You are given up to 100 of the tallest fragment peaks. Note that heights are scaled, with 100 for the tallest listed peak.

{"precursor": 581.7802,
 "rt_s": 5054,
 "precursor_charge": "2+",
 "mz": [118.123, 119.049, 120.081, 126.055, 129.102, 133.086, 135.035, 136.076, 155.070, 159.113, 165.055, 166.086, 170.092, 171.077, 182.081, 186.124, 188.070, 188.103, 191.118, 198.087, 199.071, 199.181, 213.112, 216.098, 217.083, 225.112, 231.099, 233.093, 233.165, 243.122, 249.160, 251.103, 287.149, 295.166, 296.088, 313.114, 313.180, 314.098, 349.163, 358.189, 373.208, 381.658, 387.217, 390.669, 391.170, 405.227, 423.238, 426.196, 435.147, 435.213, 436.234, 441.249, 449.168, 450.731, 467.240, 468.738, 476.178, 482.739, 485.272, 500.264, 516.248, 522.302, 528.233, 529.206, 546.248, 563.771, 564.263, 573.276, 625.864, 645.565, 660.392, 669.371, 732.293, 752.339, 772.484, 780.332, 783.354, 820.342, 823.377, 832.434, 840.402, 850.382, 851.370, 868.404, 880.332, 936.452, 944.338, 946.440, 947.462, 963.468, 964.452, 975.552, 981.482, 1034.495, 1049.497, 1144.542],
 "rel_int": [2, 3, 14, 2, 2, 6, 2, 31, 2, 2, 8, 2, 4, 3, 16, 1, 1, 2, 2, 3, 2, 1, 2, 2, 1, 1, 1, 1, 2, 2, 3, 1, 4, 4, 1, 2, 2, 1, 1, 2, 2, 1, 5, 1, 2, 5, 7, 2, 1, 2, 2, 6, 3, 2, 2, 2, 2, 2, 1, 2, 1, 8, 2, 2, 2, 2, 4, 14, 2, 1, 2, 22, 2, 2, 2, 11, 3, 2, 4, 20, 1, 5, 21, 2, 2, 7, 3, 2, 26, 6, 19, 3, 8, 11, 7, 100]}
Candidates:
1) QSDYFRALY (0.99)
Formula: C54H75N13O16
Monoisotopic mass: 1161.5455 Da
Matched intensity: 49%
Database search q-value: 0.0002
Protein: Kelch-like protein 42 (KLHL42, Q9P2K6)
Position in protein: 26-34
Residues the ladder does not order: R6-A7
Matched peaks: 136.076 (imm Y) | 947.462 (y7) | 669.371 (y5) | 851.370 (b7-NH3) | 832.434 (y6) | 964.452 (b8-NH3) | 182.081 (y1) | 573.276 (precursor-NH3^2) | 120.081 (imm F) | 780.332 (b6-NH3) | 1034.495 (y8) | 981.482 (b8) | 522.302 (y4) | 963.468 (b8-H2O) | 850.382 (b7-H2O) | 295.166 (y2) | 198.087 (b2-H2O) | 467.240 (internal YFR) | 216.098 (b2) | 868.404 (b7) | 199.071 (b2-NH3) | 313.114 (b3-H2O) | 476.178 (b4-H2O) | 188.103 (a2) | 840.402 (a7) | 314.098 (b3-NH3) | 390.669 (b6-NH3^2)

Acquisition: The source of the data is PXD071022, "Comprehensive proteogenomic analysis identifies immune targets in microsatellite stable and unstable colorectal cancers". Sample species: Homo sapiens. Data were acquired on peptides that had not been treated with a protease. The experiment used Orbitrap Ascend as its mass spectrometer.